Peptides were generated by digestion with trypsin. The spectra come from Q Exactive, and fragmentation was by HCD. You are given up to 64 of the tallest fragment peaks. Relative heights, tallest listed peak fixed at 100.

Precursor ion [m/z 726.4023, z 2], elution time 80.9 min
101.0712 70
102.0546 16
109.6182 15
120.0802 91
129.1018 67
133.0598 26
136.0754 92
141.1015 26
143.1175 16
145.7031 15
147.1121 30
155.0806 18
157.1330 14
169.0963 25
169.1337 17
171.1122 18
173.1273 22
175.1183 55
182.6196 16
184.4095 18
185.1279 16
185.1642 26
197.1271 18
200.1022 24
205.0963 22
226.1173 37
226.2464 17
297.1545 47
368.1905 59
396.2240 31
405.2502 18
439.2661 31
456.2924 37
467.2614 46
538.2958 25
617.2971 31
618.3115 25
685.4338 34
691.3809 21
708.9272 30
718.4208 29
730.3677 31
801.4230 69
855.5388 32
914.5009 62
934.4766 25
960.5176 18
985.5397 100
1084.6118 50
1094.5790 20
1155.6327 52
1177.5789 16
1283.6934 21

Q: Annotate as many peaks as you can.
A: 175.1183 -> y1 +R, 617.2971 -> y6, 801.4230 -> y8 +AL, 914.5009 -> y9 +L, 985.5397 -> y10 +A, 1084.6118 -> y11 +V, 1155.6327 -> y12 +A, 1283.6934 -> y13 +Q, 169.0963 -> b2 +AP, 297.1545 -> b3 +Q, 368.1905 -> b4 +A, 467.2614 -> b5 +V, 538.2958 -> b6 +A, 141.1015 -> a2, 439.2661 -> a5, 200.1022 -> GAA internal, 396.2240 -> PQAV internal, 101.0712 -> imm. Q, 102.0546 -> imm. E

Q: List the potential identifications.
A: APQAVALALGAAENR
Reliability: secure, 99%

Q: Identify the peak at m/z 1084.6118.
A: Ion: y11. m/z: 1084.6118. Corresponds to the last 11 residues (VALALGAAENR), charge 1+.

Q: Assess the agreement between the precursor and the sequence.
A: With a calculated m/z of 726.4019, the error comes to +0.6 ppm.

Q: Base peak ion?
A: What appears at m/z 985.5397 is y10, namely the last 10 residues (ALALGAAENR), charge 1+.

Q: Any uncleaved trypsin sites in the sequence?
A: None.